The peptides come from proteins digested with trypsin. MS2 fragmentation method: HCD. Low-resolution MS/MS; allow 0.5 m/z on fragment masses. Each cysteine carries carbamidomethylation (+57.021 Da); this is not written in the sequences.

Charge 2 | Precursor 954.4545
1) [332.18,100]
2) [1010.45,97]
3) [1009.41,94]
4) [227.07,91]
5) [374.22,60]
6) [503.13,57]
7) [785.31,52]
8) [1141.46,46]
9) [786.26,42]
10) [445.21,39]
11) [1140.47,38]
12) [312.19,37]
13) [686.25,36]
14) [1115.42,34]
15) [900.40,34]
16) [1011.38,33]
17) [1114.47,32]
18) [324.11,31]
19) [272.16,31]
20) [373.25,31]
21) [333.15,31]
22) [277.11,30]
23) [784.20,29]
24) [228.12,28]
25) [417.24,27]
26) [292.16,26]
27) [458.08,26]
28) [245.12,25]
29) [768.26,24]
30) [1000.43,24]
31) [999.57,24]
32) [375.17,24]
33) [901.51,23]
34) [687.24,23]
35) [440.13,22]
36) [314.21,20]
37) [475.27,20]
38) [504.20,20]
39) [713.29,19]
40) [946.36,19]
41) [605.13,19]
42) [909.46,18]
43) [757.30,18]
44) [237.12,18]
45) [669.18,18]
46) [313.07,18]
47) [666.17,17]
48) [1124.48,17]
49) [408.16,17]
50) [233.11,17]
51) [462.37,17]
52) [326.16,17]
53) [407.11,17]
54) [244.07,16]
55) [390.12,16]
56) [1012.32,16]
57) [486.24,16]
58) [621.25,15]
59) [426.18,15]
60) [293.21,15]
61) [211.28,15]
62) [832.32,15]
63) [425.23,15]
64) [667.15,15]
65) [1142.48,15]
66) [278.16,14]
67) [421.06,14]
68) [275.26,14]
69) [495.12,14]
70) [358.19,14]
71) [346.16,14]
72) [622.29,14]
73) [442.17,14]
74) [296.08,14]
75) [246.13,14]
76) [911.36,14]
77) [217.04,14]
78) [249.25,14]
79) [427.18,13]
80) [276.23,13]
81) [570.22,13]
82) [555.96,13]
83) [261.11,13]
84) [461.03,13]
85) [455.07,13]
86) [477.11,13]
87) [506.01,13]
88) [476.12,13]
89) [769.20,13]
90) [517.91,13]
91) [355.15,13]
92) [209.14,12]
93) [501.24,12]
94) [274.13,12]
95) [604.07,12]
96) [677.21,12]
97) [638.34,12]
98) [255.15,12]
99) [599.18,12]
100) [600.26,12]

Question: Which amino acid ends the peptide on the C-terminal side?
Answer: R, arginine.

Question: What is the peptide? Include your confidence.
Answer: SPFICYMPNELMIHR, 99%

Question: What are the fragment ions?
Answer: 312.19 = y(2), 314.21 = b(3)-H2O, 332.18 = b(3), 408.16 = y(3)-NH3, 417.24 = a(4), 425.23 = y(3), 445.21 = b(4), 605.13 = b(5), 768.26 = b(6), 769.20 = b(6) isotope, 1009.41 = y(8), 1140.47 = y(9)

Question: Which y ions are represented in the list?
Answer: y2, y3, y8 and y9.

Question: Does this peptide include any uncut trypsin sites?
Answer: It has none.

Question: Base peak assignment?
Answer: Identity of m/z 332.18: b(3) - the first 3 residues (SPF), charge 1+.